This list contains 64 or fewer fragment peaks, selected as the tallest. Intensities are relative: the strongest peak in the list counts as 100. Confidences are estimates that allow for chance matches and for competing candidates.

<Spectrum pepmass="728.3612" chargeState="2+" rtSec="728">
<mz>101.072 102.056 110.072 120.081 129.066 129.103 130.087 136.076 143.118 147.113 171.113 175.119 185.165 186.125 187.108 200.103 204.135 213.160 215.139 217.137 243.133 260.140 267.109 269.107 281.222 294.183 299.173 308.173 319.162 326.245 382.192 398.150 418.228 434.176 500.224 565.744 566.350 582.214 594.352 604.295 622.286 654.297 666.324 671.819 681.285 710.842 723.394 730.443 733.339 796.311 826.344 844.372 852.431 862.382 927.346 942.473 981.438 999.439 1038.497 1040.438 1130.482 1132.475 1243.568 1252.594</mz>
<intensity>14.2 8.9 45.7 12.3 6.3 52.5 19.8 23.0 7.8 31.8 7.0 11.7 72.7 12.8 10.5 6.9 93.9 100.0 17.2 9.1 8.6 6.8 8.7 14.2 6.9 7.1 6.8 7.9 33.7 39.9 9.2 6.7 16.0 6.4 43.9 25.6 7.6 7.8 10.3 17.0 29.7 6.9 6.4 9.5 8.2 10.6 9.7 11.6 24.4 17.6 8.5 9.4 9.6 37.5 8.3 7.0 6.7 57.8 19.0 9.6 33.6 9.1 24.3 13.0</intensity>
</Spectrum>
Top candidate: LVIMHEEGEVDGK (prob. 99%)
Intensity explained: 76%
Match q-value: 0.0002
Observed mass: 1454.708 Da
Stretches of unproven order: G8-E9
Peaks accounted for: {"y1": 147.113, "y2": 204.135, "y3": 319.162, "y4": 418.228, "y6": 604.295, "y7": 733.339, "y8": 862.382, "y9": 999.439, "y9^2": 500.224, "y10": 1130.482, "y10^2": 565.744, "y11": 1243.568, "y11^2": 622.286, "y12^2": 671.819, "b2": 213.160, "b3": 326.245, "b6": 723.394, "b7": 852.431, "b9": 1038.497, "b11": 1252.594, "y1-H2O": 129.103, "y1-NH3": 130.087, "y2-H2O": 186.125, "y2-NH3": 187.108, "y8-H2O": 844.372, "y9-H2O": 981.438, "a2": 185.165, "int. HE": 267.109, "int. MH": 269.107, "int. IMH": 382.192, "int. MHE": 398.150, "imm. E": 102.056, "imm. H": 110.072}

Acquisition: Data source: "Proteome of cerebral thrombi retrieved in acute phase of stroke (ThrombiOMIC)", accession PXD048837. Sample from Homo sapiens. Recorded for this sample: material: cerebral thrombus; clinical group: acute ischemic stroke with large vessel occlusion; treatment: mechanical thrombectomy; extract: gel portion 130-40 kDa, in-gel tryptic digest. The peptides result from digestion with trypsin. Setup: Q Exactive, HCD.